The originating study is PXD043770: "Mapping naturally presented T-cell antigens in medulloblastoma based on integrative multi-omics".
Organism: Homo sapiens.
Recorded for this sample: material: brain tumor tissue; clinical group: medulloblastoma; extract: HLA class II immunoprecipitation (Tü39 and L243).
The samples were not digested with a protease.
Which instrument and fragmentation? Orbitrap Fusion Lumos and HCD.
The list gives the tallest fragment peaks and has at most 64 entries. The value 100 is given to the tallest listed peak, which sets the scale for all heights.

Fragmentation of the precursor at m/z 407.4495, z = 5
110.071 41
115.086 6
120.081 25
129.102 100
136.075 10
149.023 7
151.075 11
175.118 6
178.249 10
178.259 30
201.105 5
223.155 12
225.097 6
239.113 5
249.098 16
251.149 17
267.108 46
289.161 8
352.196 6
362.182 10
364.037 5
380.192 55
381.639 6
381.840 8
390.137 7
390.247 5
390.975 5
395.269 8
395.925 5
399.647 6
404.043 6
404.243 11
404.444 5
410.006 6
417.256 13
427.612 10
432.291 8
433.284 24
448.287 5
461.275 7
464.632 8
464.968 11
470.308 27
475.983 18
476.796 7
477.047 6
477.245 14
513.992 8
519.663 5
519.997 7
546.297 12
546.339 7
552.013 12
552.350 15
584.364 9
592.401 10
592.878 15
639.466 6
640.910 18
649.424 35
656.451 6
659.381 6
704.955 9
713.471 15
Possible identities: {"[+42.0106]-SHLPMKLLRKKIEKRN": "99%"}
Modifications: acetylation on the N-terminus | Molecular formula: C90H161N29O22S | Calculated monoisotopic mass: 2032.2092 Da | Order not shown by the fragments: L8-K11, R15-N16
Fragment ions: y2+ = 289.161, y3+ = 417.256, y4+ = 546.297, y5+ = 659.381, y9++ = 592.878, y10++ = 649.424, y10+++ = 433.284, y11++ = 713.471, y11+++ = 475.983, y12+++ = 519.663, y13+++ = 552.013, y15^5 = 381.639, b2+ = 267.108, b3+ = 380.192, b4+ = 477.245, y9-NH3++ = 584.364, y10-NH3++ = 640.910, y11-NH3++ = 704.955, b2-H2O+ = 249.098, b3-H2O+ = 362.182, a2+ = 239.113, a3+ = 352.196, precursor-NH3^5 = 404.043, internal HL-CO = 223.155, internal HL = 251.149, imm H = 110.071, y15^5 iso1 = 381.840, precursor-NH3^5 iso1 = 404.243, precursor-NH3^5 iso2 = 404.444, y12+++ iso1 = 519.997, y13+++ iso1 = 552.350